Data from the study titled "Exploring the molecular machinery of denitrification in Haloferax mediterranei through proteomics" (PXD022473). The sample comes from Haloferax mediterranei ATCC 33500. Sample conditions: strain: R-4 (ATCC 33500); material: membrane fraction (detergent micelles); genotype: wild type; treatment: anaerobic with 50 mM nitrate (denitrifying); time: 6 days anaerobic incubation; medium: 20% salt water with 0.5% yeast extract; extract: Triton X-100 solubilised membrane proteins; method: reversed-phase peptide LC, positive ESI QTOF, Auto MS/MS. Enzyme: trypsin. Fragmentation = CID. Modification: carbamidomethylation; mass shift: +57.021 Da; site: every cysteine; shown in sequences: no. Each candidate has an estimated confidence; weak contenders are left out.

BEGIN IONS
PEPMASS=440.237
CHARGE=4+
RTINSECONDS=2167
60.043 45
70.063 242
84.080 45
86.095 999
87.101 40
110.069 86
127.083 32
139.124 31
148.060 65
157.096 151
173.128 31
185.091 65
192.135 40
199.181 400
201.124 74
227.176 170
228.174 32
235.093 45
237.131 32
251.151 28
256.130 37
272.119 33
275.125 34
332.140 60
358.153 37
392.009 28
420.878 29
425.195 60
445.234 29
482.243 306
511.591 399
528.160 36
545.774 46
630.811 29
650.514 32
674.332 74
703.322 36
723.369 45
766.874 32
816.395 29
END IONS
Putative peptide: LISPSAVHHIDKQPSE 0.99
Mods: none
Theoretical neutral mass: 1756.9108 Da
Intensity explained: 78%
Observed mass: 1756.919 Da
Stretches of unproven order: A6-V7, D11-Q13
Ions assigned:
60.043: immonium S
70.063: immonium P
84.080: immonium K-17
86.095: immonium L/I
110.069: immonium H
148.060: y1
157.096: int(SP-28)
173.128: int(IS-28)
185.091: int(SP)
199.181: a2
201.124: int(IS)
227.176: b2
235.093: y2
237.131: int(VH)
251.151: int(HI)
256.130: int(PSA)
275.125: int(HH)
332.140: y3
420.878: y11(3+)
482.243: y13(3+)
545.774: y9(2+)
630.811: y11(2+)
674.332: y12(2+)
703.322: y6
816.395: y7